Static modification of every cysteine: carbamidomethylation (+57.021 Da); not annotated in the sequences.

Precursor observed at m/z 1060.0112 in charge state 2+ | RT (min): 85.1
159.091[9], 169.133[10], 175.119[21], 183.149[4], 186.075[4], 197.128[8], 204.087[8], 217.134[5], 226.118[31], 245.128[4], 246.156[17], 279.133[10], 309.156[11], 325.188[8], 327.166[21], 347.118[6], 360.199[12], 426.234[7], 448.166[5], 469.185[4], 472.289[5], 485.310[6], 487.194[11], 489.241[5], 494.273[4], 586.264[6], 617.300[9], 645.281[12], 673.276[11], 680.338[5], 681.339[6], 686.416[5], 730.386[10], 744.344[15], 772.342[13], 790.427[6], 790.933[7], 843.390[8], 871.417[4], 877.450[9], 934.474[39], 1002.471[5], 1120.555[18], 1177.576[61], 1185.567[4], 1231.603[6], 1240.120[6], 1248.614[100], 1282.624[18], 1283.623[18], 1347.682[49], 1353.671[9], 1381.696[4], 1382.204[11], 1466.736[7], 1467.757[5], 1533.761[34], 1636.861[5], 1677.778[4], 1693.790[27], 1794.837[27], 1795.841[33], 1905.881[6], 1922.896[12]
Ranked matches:
  VPQTCWVAGWGFLQENAR (0.99)
Modifications: only the fixed ones; Formula: C96H139N27O26S; Monoisotopic mass: 2118.0105 Da; Bonds covered: 16 of 17; Measured neutral mass: 2118.008 Da; Order taken from the database: V1-P2
Marked peaks:
159.091[9] = W immonium, 169.133[10] = a2, 175.119[21] = y1, 183.149[4] = unknown, 186.075[4] = unknown, 197.128[8] = b2, 204.087[8] = unknown, 217.134[5] = unknown, 226.118[31] = internal-PQ, 245.128[4] = unknown, 246.156[17] = y2, 279.133[10] = unknown, 309.156[11] = internal-PQT-H2O, 325.188[8] = b3, 327.166[21] = internal-PQT, 347.118[6] = internal-CW, 360.199[12] = y3, 426.234[7] = b4, 448.166[5] = internal-TCW, 469.185[4] = unknown, 472.289[5] = unknown, 485.310[6] = unknown, 487.194[11] = internal-PQTC, 489.241[5] = y4, 494.273[4] = unknown, 586.264[6] = b5, 617.300[9] = y5, 645.281[12] = unknown, 673.276[11] = internal-PQTCW, 680.338[5] = unknown, 681.339[6] = unknown, 686.416[5] = unknown, 730.386[10] = y6, 744.344[15] = a6, 772.342[13] = b6, 790.427[6] = unknown, 790.933[7] = unknown, 843.390[8] = unknown, 871.417[4] = b7, 877.450[9] = y7, 934.474[39] = y8, 1002.471[5] = unknown, 1120.555[18] = y9, 1177.576[61] = y10, 1185.567[4] = unknown, 1231.603[6] = unknown, 1240.120[6] = unknown, 1248.614[100] = y11, 1282.624[18] = unknown, 1283.623[18] = unknown, 1347.682[49] = y12, 1353.671[9] = unknown, 1381.696[4] = unknown, 1382.204[11] = unknown, 1466.736[7] = unknown, 1467.757[5] = unknown, 1533.761[34] = y13, 1636.861[5] = unknown, 1677.778[4] = unknown, 1693.790[27] = y14, 1794.837[27] = y15, 1795.841[33] = y15+i, 1905.881[6] = y16-NH3, 1922.896[12] = y16

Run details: The sample was sourced from Ovis aries. Sample details: strain: hair sheep. Proteins were proteolysed with trypsin. The instrument was Q Exactive Plus.